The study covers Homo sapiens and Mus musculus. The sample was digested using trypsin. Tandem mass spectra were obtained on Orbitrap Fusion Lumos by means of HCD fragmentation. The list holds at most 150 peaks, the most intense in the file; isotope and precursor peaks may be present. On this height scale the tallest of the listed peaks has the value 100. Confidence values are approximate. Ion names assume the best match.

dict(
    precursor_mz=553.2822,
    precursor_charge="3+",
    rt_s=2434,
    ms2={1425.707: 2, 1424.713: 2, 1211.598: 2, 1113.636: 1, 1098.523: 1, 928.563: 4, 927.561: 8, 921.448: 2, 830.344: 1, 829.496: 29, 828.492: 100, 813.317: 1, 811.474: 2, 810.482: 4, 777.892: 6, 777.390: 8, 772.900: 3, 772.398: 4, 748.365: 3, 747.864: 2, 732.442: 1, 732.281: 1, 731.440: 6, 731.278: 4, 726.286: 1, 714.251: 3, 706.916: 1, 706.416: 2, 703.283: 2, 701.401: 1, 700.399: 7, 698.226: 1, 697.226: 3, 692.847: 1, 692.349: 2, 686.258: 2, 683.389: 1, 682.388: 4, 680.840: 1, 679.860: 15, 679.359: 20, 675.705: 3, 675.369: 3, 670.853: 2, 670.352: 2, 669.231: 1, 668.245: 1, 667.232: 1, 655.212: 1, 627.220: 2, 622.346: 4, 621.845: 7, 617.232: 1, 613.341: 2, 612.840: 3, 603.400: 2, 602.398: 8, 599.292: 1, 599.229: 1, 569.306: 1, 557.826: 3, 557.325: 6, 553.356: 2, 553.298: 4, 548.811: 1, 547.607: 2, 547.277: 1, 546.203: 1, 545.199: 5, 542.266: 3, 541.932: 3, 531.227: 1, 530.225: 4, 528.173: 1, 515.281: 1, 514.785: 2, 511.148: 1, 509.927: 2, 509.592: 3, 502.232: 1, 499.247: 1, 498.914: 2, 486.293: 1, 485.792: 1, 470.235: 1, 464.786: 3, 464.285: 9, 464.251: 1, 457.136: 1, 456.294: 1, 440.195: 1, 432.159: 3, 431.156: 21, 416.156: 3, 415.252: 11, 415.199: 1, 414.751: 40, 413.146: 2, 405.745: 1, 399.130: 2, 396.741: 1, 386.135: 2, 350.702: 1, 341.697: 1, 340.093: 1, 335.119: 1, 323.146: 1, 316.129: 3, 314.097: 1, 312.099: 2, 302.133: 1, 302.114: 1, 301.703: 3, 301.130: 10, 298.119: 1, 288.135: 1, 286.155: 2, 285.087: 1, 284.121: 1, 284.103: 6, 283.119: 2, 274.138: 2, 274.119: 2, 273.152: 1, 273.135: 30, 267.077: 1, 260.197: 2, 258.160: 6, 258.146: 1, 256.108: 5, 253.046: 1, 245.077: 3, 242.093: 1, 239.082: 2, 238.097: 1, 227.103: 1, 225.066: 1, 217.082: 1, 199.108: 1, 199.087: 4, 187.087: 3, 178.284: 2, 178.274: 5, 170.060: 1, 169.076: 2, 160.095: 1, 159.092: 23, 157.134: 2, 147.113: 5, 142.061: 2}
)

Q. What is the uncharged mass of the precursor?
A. 1656.825 Da; that is (m/z − 1.00728) times 3.

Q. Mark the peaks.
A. y1 +K 147.11; y2 +L 260.20; y5 +SRV 602.40; y5 2+ 301.70; y6 +E 731.44; y7 +P 828.49; y7 2+ 414.75; y8 +V 927.56; y8 2+ 464.29; y9 +W 1113.64; y9 2+ 557.33; y10 2+ +E 621.85; y11 2+ +D 679.36; y12 2+ +W 772.40; b2 +NW 301.13; b3 +D 416.16; b4 +E 545.20; b5 +W 731.28; b6 +V 830.34; y7-H2O 810.48; y7-NH3 811.47; y7-H2O 2+ 405.75; y9-NH3 2+ 548.81; y10-H2O 2+ 612.84; y11-H2O 2+ 670.35; b2-H2O 283.12; b2-NH3 284.10; b3-NH3 399.13; b4-NH3 528.17; b5-NH3 714.25; b6-NH3 813.32; a2 273.14; a5 703.28; p-H2O 3+ 547.28; p-NH3 3+ 547.61; int. PE-CO 199.11; int. ES 217.08; int. PE 227.10; int. DE 245.08; int. WV-CO 258.16; int. WD-CO 274.12; int. WV 286.16; int. EW-CO 288.14; int. EW-H2O 298.12; int. WD 302.11; int. EW 316.13; int. WDE-H2O 413.15; int. EWV 415.20; int. WDE 431.16; int. SRVL 456.29; int. PESR 470.24; int. DEWV 530.23; int. PESRV 569.31; int. WDEW 617.23; int. PESRVL 682.39; immonium W 159.09; immonium W M+1 160.10; a2 M+1 274.14; b2-H2O M+1 284.12; b2 M+1 302.13; y7 2+ M+1 415.25; int. WDE M+1 432.16; y8 2+ M+1 464.79; int. DEWV M+1 531.23; b4 M+1 546.20; y9 2+ M+1 557.83; y5 M+1 603.40; y10-H2O 2+ M+1 613.34; y10 2+ M+1 622.35; y11-H2O 2+ M+1 670.85; y11 2+ M+1 679.86; int. PESRVL M+1 683.39; b5 M+1 732.28; y6 M+1 732.44; y12 2+ M+1 772.90; y7 M+1 829.50; y8 M+1 928.56

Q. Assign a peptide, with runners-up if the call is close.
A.
1. NWDEWVPESRVLK: secure